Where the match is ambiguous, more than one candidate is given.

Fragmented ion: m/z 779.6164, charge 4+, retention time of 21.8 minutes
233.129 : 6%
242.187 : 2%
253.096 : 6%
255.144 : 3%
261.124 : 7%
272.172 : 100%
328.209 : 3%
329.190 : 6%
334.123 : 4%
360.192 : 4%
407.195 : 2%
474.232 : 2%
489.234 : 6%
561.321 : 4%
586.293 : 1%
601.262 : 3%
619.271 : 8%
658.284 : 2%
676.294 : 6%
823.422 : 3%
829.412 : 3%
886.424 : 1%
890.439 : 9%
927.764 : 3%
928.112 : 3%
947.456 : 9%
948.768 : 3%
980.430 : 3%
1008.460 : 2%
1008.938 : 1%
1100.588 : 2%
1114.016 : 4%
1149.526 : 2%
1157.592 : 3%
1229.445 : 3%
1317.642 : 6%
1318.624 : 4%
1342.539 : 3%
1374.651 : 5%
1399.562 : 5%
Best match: WM[Oxidation]NVGHEDDELKPYVEPLPDYK[Carbamidomethyl]DPR, very low / WM[Oxidation]NVGHEDDELKPYVEPLPD[Carbamidomethyl]YKDPR, very low / WM[Oxidation]NVGHEDDELKPYVEPLPDYKD[Carbamidomethyl]PR, very low
The site of the modification is ambiguous.
Observed mass: 3114.436 Da
Ions assigned (best match):
233.129 : 6% "internal PY-CO"
242.187 : 2% "internal LK"
253.096 : 6% "none"
255.144 : 3% "y2-NH3+"
261.124 : 7% "internal PY"
272.172 : 100% "y2+"
328.209 : 3% "none"
329.190 : 6% "none"
334.123 : 4% "b2+"
360.192 : 4% "internal PYV"
407.195 : 2% "none"
474.232 : 2% "y7++"
489.234 : 6% "internal PYVE"
561.321 : 4% "none"
586.293 : 1% "none"
601.262 : 3% "none"
619.271 : 8% "none"
658.284 : 2% "none"
676.294 : 6% "internal PDYK[Carbamidomethyl]D"
823.422 : 3% "y13++"
829.412 : 3% "none"
886.424 : 1% "none"
890.439 : 9% "none"
927.764 : 3% "none"
928.112 : 3% "y23+++"
947.456 : 9% "y7+"
948.768 : 3% "b23+++"
980.430 : 3% "none"
1008.460 : 2% "none"
1008.938 : 1% "none"
1100.588 : 2% "none"
1114.016 : 4% "none"
1149.526 : 2% "none"
1157.592 : 3% "y9+"
1229.445 : 3% "b10+"
1317.642 : 6% "none"
1318.624 : 4% "none"
1342.539 : 3% "b11+"
1374.651 : 5% "none"
1399.562 : 5% "none"

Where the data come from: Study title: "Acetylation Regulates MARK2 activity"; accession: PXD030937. The specimen is from Homo sapiens. Sample conditions: strain: 293A; material: immunopurified MARK2 gel band from transfected cells; genotype: MARK2-K82R (kinase inactive) overexpression. Proteins were cut into peptides with trypsin. The instrument in this experiment was Q Exactive HF; ions were fragmented by HCD.